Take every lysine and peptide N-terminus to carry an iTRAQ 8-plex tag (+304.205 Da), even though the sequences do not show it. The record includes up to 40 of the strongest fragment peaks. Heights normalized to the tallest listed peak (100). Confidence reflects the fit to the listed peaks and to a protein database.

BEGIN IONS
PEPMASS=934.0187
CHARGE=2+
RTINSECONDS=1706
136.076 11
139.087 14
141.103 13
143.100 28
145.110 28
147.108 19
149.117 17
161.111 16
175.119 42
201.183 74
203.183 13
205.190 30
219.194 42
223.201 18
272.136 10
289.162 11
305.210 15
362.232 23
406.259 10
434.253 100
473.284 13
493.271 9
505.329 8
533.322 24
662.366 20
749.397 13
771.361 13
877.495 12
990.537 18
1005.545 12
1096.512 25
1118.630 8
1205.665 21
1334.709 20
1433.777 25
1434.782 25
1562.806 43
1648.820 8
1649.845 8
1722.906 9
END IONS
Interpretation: EVESLQYQLAINR
Conf.: 0.99
PTMs: only the fixed ones; Chemical formula: C75[13C]7H135N22[15N]O26; Monoisotopic mass: 1866.0154 Da; Matched intensity: 48%; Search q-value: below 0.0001; Protein match: Guanine nucleotide binding protein (G protein), gamma 13a (A0A3Q1ECE1); Organism: Acanthochromis polyacanthus; Observed mass: 1866.023 Da; Stretches of unproven order: Y7-L9, A10-I11
Ions assigned:
- 136.076: imm Y
- 175.119: y1
- 272.136: y2-NH3
- 289.162: y2
- 305.210: intact tag
- 406.259: a1
- 434.253: b1
- 473.284: y4
- 505.329: a2
- 533.322: b2
- 662.366: b3
- 749.397: b4
- 877.495: y7
- 990.537: b6
- 1005.545: y8
- 1118.630: y9
- 1205.665: y10
- 1334.709: y11
- 1433.777: y12
- 1434.782: y12+i

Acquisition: The sample analysed here came from Acanthochromis polyacanthus. Recorded for this sample: material: whole brain; time: juvenile, 5 weeks old; extract: protein, tryptic peptides, SCX fractionated; mixed channels: control and elevated CO2 (short-term, long-term, inter-generational) for sensitive and tolerant parental phenotypes. Enzyme: trypsin. Acquired on Q Exactive HF.